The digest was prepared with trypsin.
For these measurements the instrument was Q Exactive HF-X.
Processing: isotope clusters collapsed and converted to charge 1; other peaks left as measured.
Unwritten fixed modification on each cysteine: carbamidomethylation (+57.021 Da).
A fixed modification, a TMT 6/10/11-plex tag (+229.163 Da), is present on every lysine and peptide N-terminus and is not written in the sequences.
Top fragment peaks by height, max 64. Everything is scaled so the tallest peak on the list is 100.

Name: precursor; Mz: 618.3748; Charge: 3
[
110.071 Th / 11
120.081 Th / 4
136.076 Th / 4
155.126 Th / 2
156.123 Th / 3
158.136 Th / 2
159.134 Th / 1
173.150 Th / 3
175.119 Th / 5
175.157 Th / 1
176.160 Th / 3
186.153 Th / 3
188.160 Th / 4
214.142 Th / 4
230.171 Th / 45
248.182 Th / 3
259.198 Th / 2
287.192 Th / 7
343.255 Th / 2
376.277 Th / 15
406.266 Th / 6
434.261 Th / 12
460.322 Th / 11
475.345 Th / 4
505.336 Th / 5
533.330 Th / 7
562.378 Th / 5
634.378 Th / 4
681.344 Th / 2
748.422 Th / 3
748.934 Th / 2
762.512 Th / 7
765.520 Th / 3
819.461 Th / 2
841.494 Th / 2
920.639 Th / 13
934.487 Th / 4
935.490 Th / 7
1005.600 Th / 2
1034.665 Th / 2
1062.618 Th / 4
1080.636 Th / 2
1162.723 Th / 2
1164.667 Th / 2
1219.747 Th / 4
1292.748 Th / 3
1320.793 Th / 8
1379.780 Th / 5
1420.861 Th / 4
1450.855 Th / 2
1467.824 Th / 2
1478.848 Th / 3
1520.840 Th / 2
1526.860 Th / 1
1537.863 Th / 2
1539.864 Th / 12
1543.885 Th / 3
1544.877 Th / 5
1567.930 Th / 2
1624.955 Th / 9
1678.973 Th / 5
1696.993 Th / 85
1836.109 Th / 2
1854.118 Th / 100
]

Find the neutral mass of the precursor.
Applying (m/z − 1.00728) × 3 yields 1852.103 Da.

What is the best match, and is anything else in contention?
GFVTGGADKSVK 0.99

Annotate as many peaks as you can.
- imm(F), 120.081
- whole tag, 230.171
- a1, 259.198
- b1, 287.192
- y1, 376.277
- a2, 406.266
- b2, 434.261
- y4++, 460.322
- y2, 475.345
- a3, 505.336
- b3, 533.330
- y3, 562.378
- b4, 634.378
- b6, 748.422
- b7, 819.461
- b8, 934.487
- y5, 1034.665
- y7, 1162.723
- y8, 1219.747
- y9, 1320.793

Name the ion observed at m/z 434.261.
Peak at m/z 434.261, assigned b2: the first 2 residues (GF), charge 1+.